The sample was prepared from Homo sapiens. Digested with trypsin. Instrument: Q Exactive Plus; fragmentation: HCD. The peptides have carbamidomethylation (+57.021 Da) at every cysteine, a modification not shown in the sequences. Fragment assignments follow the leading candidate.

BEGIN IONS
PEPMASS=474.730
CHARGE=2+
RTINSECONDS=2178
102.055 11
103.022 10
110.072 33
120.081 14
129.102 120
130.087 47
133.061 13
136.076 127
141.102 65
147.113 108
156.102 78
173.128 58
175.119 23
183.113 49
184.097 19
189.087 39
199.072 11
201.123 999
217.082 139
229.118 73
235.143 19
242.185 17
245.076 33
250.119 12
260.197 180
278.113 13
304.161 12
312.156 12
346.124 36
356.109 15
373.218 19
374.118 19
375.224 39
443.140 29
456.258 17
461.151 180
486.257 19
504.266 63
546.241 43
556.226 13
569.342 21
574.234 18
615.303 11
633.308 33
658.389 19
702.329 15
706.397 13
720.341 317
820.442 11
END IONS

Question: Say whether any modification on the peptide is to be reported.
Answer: The answer is no.

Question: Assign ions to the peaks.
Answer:
| m/z | ion |
|---|---|
| 147.113 | y1 |
| 260.197 | y2 |
| 375.224 | y3 |
| 504.266 | y4 |
| 633.308 | y5 |
| 720.341 | y6 |
| 229.118 | b2 |
| 574.234 | b5 |
| 129.102 | y1-H2O |
| 130.087 | y1-NH3 |
| 242.185 | y2-H2O |
| 486.257 | y4-H2O |
| 615.303 | y5-H2O |
| 702.329 | y6-H2O |
| 556.226 | b5-H2O |
| 201.123 | a2 |
| 546.241 | a5 |
| 189.087 | SE-CO internal |
| 199.072 | SE-H2O internal |
| 217.082 | SE internal |
| 245.076 | ED internal |
| 346.124 | SEE internal |
| 356.109 | EED-H2O internal |
| 374.118 | EED internal |
| 461.151 | SEED internal |
| 102.055 | immonium E |

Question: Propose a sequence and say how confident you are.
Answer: DISEEDIK (prob. 99%)